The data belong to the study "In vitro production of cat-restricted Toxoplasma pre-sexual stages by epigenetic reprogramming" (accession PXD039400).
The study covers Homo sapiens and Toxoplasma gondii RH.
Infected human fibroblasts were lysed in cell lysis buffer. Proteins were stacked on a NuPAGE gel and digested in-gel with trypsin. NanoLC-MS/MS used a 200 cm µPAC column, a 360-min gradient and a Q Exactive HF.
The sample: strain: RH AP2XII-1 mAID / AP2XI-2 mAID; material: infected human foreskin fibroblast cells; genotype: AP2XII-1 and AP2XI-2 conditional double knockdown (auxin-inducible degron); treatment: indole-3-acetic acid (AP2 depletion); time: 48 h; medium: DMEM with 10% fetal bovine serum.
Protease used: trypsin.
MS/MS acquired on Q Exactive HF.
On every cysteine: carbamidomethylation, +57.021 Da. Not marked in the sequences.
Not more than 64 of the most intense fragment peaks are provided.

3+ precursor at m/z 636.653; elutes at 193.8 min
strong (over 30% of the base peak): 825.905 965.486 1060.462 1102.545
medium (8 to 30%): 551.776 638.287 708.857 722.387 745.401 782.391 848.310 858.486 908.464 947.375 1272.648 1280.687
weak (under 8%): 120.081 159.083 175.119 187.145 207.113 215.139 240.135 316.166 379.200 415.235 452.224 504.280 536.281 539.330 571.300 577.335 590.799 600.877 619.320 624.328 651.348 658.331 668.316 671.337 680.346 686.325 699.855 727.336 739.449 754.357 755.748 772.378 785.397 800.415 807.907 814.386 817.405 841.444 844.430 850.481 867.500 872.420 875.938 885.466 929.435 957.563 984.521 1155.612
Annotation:
| m/z | ion |
|---|---|
| 120.08 | imm F |
| 175.12 | y1 |
| 240.14 | b3-18 |
| 504.28 | y4 |
| 551.78 | y9^2 |
| 651.35 | y5 |
| 671.34 | y12-18^2 |
| 680.35 | y12^2 |
| 699.86 | y13-18^2 |
| 708.86 | y13^2 |
| 722.39 | y6 |
| 782.39 | y14^2 |
| 825.91 | y15^2 |
| 908.46 | y7 |
| 965.49 | y8 |
| 1102.55 | y9 |
| 1272.65 | y11 |
ID: GTVSFGSGLHGWAFTVER - very strong
Monoisotopic mass: 1906.9326 Da
Backbone bonds with an ion: 12 of 17
Measured neutral mass: 1906.937 Da
Residues the ladder does not order: G1-V3, G8-L9, T15-E17